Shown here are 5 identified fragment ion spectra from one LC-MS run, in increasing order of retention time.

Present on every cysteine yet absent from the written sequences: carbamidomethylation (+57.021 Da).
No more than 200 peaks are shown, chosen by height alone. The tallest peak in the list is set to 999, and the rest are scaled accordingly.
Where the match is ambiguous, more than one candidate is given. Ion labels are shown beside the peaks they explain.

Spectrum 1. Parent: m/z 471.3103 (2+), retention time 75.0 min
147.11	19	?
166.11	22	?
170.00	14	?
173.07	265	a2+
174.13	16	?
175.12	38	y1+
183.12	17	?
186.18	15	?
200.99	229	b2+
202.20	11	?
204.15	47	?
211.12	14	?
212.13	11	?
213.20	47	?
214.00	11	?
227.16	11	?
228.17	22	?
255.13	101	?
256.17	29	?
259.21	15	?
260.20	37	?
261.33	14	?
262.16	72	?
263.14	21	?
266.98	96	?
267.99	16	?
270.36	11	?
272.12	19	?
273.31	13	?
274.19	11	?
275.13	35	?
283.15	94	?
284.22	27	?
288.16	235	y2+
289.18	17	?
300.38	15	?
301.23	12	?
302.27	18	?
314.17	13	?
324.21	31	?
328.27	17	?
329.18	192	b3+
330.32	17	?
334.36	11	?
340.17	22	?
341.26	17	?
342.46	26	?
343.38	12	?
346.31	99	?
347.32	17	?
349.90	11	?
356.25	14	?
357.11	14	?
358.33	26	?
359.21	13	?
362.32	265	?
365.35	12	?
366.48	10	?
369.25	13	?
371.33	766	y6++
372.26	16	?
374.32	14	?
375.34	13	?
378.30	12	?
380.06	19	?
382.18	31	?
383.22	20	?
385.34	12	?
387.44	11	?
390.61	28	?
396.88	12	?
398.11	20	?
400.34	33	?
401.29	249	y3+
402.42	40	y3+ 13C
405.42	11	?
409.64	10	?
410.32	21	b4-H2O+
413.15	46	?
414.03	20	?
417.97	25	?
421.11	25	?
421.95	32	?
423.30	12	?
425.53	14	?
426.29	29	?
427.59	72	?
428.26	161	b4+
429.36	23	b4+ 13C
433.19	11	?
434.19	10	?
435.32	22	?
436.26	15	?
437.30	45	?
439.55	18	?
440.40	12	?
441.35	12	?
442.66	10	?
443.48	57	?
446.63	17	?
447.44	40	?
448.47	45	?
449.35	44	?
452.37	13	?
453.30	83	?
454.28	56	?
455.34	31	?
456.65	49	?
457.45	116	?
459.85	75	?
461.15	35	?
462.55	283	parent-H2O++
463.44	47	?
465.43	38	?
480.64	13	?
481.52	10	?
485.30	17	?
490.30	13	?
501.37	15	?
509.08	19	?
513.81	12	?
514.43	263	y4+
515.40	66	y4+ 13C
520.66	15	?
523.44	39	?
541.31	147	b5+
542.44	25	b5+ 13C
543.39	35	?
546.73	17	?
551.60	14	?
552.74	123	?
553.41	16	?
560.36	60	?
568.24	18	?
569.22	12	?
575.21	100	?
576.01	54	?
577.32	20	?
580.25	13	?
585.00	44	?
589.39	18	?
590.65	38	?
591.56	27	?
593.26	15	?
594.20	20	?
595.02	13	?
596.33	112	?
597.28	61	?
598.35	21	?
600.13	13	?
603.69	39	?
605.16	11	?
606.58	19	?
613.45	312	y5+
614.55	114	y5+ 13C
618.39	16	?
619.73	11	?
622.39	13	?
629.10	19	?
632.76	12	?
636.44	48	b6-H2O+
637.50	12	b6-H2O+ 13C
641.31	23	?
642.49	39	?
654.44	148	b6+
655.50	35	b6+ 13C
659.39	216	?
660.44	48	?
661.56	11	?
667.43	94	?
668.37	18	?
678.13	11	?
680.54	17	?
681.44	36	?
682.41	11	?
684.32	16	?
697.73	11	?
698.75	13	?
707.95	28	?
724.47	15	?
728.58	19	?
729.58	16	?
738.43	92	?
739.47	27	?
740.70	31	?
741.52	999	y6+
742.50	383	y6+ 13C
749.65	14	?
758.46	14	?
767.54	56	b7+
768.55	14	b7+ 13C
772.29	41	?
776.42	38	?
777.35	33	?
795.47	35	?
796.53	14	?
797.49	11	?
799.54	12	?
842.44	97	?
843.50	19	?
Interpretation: TVQVLLIR
Match confidence: almost certain
Modified residues: none
Error: -1.0 ppm
Protein's organism: Bacillus subtilis
Neutral mass: 940.606 Da

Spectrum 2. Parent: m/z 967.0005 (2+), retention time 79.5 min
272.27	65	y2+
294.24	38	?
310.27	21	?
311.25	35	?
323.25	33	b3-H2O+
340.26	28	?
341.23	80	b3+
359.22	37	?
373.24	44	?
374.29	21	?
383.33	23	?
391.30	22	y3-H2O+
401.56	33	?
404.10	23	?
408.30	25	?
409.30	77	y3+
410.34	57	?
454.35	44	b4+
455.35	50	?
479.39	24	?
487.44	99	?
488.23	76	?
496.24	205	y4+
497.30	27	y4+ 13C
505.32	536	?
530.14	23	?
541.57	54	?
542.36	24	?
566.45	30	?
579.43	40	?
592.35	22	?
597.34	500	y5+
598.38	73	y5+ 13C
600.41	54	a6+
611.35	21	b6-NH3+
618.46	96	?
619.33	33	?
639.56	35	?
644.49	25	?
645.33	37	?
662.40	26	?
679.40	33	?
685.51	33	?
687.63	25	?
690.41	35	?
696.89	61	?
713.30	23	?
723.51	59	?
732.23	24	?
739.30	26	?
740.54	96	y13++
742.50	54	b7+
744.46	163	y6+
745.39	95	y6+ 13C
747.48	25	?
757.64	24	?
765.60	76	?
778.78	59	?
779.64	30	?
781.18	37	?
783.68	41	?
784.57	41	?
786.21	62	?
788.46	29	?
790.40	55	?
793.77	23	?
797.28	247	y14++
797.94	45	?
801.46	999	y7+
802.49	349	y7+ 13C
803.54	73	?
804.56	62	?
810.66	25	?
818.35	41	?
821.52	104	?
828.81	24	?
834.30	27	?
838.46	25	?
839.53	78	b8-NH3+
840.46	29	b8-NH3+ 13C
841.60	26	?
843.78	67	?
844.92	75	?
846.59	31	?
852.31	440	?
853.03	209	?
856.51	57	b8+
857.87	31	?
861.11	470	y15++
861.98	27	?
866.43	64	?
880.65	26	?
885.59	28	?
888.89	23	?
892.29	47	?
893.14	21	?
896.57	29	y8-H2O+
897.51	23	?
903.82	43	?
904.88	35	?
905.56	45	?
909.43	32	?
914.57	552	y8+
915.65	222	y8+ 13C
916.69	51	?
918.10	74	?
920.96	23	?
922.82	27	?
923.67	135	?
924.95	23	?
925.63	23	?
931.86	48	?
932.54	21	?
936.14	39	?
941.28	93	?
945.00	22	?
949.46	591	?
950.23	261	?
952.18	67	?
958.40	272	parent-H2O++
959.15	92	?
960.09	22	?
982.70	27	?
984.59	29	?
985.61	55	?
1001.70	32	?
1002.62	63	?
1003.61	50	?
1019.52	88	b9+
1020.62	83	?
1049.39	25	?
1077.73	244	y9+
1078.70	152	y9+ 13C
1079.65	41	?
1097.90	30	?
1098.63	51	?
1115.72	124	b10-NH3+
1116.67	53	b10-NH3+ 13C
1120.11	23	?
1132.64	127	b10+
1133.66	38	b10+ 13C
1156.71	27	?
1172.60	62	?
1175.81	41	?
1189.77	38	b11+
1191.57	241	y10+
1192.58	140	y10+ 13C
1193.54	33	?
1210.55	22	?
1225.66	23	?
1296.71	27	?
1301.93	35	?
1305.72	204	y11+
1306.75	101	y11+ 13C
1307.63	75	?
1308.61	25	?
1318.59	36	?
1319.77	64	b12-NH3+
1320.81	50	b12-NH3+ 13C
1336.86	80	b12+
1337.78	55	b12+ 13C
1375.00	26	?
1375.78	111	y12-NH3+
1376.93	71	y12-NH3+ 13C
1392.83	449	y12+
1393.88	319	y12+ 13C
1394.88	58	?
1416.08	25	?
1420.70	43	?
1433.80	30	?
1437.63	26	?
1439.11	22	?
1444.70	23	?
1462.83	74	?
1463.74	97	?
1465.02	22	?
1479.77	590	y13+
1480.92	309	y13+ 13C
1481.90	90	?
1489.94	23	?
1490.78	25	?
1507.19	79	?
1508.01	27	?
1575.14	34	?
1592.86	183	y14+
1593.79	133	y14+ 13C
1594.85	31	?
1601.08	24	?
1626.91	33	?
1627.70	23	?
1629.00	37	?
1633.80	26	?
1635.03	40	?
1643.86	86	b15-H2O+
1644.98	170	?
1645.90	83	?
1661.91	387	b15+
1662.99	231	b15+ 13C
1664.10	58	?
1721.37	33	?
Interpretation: VIQLSSNNYLGFTSHPR
Match confidence: almost certain
Modified residues: none
Error: +0.6 ppm
Protein's organism: Bacillus subtilis
Neutral mass: 1931.986 Da

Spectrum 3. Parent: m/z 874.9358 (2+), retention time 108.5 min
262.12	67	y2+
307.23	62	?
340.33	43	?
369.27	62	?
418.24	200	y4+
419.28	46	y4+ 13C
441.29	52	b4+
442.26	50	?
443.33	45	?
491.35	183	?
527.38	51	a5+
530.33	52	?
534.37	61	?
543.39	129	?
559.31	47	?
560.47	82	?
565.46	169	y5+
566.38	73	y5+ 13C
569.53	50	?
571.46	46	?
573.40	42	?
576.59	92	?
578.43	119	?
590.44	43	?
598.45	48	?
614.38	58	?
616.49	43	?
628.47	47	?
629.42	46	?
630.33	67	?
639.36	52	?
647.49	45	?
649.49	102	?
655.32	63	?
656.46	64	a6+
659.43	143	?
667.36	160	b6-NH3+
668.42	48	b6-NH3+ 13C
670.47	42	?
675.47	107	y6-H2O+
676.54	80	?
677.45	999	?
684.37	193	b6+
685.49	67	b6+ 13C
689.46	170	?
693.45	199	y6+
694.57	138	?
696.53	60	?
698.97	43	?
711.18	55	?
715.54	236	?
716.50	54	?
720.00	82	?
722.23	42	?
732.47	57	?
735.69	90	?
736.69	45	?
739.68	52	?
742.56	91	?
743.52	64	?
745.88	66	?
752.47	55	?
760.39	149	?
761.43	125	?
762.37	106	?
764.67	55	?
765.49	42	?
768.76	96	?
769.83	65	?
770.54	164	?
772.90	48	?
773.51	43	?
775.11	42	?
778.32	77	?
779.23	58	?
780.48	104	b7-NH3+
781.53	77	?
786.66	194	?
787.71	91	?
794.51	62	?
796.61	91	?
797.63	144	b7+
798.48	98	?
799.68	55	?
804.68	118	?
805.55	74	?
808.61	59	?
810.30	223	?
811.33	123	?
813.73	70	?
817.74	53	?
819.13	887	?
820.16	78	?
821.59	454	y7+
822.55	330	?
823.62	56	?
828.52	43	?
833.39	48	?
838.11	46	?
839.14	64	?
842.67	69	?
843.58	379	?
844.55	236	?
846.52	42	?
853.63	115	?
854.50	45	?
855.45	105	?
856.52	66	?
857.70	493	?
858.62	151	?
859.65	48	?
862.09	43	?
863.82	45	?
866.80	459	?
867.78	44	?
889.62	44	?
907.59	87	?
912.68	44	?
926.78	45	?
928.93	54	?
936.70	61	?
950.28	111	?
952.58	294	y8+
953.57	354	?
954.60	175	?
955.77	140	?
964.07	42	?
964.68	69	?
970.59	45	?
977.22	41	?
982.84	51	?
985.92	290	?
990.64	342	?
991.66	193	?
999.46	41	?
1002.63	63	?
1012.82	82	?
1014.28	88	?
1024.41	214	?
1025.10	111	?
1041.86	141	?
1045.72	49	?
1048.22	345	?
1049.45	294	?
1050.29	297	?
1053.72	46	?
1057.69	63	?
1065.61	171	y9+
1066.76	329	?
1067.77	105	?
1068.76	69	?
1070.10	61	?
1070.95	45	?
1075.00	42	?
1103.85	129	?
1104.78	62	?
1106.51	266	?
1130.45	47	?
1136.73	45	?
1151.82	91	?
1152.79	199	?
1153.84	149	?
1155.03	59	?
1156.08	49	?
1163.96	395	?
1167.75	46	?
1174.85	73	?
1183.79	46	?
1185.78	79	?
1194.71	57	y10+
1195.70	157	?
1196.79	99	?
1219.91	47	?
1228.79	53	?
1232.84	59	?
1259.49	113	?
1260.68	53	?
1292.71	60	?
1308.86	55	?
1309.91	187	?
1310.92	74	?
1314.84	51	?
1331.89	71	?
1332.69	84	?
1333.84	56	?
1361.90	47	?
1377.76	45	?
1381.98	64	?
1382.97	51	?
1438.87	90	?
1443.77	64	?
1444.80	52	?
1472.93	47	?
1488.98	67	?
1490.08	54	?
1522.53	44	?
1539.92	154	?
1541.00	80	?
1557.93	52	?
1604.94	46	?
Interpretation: IPTENELMQQFGVSR
Match confidence: almost certain
Modified residues: none
Error: +0.4 ppm
Protein's organism: Bacillus subtilis
Neutral mass: 1747.857 Da

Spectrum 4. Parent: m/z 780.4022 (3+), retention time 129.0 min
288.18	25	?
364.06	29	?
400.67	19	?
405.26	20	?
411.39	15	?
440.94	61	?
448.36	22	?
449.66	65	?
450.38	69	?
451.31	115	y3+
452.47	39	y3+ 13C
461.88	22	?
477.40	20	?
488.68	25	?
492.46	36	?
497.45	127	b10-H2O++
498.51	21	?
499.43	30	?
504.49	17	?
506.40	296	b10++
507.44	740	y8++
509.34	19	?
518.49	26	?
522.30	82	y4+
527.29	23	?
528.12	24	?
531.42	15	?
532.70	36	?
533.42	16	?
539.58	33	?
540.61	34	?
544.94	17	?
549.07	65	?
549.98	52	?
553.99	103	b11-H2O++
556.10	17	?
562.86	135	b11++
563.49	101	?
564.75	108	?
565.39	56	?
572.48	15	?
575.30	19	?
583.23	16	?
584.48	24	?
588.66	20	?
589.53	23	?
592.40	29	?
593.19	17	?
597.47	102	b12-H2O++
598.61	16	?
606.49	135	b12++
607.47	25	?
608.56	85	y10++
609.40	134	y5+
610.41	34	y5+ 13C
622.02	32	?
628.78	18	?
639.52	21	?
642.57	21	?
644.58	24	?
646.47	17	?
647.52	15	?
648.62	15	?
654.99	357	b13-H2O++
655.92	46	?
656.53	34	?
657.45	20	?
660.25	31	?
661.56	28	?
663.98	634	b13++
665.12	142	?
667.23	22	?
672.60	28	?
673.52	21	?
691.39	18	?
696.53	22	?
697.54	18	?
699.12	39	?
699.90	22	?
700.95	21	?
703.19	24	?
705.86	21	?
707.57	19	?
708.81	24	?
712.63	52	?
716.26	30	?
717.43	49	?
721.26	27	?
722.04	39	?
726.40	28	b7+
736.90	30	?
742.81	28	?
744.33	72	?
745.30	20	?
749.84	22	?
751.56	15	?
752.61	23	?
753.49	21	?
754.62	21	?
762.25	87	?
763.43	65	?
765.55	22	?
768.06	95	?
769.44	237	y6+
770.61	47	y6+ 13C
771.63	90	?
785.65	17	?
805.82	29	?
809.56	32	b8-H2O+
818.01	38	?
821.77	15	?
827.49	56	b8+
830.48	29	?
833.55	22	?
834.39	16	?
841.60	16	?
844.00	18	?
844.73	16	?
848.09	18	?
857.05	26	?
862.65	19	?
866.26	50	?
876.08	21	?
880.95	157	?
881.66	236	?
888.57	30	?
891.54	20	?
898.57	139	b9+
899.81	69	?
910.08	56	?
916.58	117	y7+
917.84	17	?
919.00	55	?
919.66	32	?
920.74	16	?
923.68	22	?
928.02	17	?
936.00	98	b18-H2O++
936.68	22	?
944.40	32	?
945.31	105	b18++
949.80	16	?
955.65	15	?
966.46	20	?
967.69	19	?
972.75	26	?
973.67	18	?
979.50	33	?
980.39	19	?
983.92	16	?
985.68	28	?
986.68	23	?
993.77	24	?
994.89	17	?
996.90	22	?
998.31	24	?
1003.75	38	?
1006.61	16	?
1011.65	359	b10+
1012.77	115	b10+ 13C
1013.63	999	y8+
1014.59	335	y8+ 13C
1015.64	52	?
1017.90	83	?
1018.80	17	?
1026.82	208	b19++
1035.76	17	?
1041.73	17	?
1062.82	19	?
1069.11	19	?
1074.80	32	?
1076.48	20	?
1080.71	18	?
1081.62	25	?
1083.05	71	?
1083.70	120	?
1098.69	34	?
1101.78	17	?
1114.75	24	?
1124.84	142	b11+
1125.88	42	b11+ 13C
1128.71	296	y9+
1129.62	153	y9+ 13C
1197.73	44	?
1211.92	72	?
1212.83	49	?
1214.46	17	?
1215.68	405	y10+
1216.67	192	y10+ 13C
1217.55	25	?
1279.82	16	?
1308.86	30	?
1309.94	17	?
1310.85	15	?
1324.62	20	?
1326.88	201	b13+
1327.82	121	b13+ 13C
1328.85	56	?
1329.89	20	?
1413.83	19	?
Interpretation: ILHFGSATALLSDPFCSAYLR
Match confidence: almost certain
Modified residues: only the fixed ones
Error: +2.9 ppm
Protein's organism: Bacillus subtilis
Neutral mass: 2338.185 Da

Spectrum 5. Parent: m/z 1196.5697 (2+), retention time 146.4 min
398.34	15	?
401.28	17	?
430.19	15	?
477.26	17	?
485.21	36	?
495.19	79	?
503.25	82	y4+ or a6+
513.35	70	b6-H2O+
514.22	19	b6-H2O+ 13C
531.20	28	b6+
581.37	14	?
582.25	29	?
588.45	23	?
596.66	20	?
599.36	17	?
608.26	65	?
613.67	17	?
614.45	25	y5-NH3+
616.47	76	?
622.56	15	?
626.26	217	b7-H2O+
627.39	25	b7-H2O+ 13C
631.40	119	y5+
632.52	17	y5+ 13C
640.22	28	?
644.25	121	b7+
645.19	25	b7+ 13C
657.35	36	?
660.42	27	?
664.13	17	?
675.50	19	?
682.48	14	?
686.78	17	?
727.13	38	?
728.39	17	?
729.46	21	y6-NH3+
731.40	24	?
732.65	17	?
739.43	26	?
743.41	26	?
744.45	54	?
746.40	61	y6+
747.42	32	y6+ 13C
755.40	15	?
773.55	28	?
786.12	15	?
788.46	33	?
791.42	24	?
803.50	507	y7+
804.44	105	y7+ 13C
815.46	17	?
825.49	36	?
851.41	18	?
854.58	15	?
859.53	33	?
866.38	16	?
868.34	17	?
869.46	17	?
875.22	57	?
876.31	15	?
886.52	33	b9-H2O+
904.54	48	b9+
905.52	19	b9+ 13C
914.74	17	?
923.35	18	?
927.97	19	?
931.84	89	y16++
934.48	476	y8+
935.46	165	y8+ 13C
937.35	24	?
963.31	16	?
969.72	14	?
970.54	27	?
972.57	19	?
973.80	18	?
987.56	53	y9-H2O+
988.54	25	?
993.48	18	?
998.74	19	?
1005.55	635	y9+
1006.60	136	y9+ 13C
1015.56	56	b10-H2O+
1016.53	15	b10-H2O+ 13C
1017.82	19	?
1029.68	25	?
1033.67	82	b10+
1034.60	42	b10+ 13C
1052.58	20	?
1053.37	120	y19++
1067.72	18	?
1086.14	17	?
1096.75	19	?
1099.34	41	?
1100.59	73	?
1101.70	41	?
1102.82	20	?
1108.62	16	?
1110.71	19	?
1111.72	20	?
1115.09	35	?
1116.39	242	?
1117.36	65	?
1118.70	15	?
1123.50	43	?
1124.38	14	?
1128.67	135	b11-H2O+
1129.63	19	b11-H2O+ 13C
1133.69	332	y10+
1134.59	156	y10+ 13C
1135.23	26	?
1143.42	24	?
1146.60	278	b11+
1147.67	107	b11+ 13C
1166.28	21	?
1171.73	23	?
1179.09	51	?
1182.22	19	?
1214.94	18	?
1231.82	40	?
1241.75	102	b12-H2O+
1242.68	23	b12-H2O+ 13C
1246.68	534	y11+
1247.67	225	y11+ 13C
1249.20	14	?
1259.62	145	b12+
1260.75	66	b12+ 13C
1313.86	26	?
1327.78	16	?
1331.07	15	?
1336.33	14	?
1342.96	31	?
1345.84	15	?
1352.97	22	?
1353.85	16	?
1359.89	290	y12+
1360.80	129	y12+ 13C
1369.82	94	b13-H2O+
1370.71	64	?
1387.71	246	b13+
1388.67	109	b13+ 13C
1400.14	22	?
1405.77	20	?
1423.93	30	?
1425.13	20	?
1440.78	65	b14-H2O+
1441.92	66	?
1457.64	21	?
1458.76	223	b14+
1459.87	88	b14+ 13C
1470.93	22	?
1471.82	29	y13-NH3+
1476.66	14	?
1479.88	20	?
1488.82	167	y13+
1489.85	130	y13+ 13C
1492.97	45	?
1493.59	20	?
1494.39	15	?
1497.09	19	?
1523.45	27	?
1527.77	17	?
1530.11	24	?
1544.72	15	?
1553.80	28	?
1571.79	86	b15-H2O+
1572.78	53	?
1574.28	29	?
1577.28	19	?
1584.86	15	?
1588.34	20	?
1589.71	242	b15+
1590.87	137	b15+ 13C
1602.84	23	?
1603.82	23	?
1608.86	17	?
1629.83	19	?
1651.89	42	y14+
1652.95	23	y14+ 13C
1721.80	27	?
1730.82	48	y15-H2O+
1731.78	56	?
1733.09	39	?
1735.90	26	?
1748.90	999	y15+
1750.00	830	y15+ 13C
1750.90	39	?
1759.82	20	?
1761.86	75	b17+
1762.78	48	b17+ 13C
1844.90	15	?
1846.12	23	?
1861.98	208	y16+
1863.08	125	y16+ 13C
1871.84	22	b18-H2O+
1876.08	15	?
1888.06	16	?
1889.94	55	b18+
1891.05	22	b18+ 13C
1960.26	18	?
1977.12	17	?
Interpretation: TGEAGDLPYEILQAMGDQENIK
Match confidence: almost certain
Modified residues: none
Error: -0.7 ppm
Protein's organism: Bacillus subtilis
Neutral mass: 2391.125 Da

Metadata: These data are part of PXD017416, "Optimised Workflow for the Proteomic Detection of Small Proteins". Sample origin: Bacillus subtilis subsp. subtilis str. 168. Conditions of this sample: strain: 168 trp+; material: cells; extract: trypsin digest; method: LTQ Orbitrap Elite, CID. Digest: trypsin. Fragmented by CID. The fragment scans are low resolution (about ±0.5 m/z).